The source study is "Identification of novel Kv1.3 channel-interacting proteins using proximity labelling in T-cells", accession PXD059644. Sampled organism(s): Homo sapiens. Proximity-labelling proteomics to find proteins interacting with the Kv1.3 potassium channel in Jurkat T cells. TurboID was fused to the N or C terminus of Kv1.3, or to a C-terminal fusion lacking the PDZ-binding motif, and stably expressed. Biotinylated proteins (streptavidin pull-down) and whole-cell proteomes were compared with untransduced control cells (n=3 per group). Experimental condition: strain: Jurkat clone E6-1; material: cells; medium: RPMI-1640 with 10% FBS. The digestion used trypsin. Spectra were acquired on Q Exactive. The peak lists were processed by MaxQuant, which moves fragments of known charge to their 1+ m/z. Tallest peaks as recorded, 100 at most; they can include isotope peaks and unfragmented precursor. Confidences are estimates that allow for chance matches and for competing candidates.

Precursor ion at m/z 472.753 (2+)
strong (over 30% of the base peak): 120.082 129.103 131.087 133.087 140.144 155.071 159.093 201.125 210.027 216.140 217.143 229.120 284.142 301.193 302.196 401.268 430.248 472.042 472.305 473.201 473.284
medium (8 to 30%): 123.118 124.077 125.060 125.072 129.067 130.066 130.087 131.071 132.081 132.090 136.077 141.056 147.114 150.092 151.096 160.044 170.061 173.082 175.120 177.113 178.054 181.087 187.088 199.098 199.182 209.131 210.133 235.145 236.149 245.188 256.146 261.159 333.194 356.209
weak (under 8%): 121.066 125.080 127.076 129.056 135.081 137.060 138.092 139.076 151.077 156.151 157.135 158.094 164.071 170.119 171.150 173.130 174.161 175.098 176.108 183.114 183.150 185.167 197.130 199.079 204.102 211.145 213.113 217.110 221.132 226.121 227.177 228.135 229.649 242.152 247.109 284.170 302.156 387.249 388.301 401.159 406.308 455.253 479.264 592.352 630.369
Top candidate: GAWSIPWK
Chance of being right: 55%
Peak identities: 129.067 b2, 129.103 y1-H2O, 130.087 y1-NH3, 147.114 y1, 159.093 imm. W, 333.194 y2, 430.248 y3, 630.369 y5